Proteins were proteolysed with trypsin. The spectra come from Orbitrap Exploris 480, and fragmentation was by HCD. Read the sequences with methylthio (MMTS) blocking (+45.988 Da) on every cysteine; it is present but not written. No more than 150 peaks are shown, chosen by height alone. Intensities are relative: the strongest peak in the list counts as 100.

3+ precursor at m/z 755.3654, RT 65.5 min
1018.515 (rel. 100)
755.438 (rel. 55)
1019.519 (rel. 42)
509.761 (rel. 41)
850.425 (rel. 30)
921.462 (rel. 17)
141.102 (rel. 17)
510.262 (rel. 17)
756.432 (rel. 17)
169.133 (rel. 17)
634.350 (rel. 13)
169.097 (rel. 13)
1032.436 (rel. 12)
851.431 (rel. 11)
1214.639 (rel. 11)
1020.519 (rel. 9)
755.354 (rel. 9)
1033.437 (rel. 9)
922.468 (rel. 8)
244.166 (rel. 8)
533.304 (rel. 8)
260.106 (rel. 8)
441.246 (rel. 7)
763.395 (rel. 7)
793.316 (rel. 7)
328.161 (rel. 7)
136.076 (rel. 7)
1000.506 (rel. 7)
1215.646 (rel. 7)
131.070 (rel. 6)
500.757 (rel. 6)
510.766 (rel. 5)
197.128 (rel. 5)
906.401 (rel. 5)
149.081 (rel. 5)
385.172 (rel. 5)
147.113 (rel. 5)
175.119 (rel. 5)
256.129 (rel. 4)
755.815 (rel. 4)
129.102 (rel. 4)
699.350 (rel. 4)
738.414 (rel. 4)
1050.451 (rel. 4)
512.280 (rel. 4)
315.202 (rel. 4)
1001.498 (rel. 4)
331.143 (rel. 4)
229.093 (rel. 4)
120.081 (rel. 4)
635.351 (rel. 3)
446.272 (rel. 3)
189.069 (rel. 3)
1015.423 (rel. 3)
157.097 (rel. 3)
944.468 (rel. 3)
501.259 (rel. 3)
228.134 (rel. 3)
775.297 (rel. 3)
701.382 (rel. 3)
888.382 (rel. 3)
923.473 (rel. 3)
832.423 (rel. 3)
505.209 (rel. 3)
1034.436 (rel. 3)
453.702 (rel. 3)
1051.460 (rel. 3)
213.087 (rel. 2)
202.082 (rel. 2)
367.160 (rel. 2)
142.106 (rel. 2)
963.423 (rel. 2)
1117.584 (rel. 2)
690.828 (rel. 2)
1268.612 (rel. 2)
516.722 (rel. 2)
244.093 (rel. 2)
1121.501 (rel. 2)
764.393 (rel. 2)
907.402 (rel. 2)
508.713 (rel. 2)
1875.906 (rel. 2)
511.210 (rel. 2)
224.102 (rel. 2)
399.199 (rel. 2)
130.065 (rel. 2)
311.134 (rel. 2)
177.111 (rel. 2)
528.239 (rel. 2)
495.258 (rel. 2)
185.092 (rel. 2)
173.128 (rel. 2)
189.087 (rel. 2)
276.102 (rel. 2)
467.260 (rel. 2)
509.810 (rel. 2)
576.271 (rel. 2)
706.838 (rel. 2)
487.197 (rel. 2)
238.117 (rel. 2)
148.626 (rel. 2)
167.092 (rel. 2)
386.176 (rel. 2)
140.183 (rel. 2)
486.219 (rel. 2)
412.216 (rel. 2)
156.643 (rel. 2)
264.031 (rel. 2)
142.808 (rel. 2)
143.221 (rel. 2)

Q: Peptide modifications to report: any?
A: The answer is no.

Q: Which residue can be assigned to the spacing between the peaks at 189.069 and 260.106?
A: Observed difference: 71.037. Matching residue: alanine (A). Residue mass: 71.037.

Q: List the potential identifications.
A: MGAASSSSNLGSPVPASETSASLR [firm, 99%]

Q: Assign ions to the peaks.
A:
m/z 1018.515: y10
m/z 1019.519: y10 isotope
m/z 509.761: y10(2+)
m/z 850.425: y8
m/z 921.462: y9
m/z 141.102: internal PA-28
m/z 510.262: y10(2+) isotope
m/z 169.133: internal PV-28
m/z 634.350: y6
m/z 169.097: internal PA
m/z 1032.436: b12-18
m/z 851.431: y8 isotope
m/z 1214.639: y12
m/z 1020.519: y10 2nd isotope
m/z 1033.437: b12-18 isotope
m/z 922.468: y9 isotope
m/z 533.304: y5
m/z 260.106: b3
m/z 763.395: y7
m/z 793.316: b9
m/z 1000.506: y10-18
m/z 1215.646: y12 isotope
m/z 500.757: y10-18(2+)
m/z 510.766: y10(2+) 2nd isotope
m/z 197.128: internal PV
m/z 906.401: b10
m/z 385.172: internal PASE
m/z 175.119: y1
m/z 256.129: internal PAS
m/z 1050.451: b12
m/z 331.143: b4
m/z 635.351: y6 isotope
m/z 446.272: y4
m/z 189.069: b2
m/z 157.097: internal SP-28
m/z 501.259: y10-18(2+) isotope
m/z 228.134: internal NL
m/z 775.297: b9-18
m/z 888.382: b10-18
m/z 923.473: y9 2nd isotope
m/z 832.423: y8-18
m/z 505.209: b6
m/z 1034.436: b12-18 2nd isotope
m/z 1051.460: b12 isotope
m/z 202.082: internal SN
m/z 142.106: internal PA-28 isotope
m/z 963.423: b11
m/z 1117.584: y11
m/z 764.393: y7 isotope
m/z 907.402: b10 isotope
m/z 185.092: internal SP
m/z 189.087: internal TS
m/z 487.197: b6-18
m/z 238.117: internal PAS-18
m/z 386.176: internal PASE isotope
m/z 486.219: internal PASET

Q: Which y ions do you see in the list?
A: y1, y4, y5, y6, y7, y8, y9, y10, y11 and y12.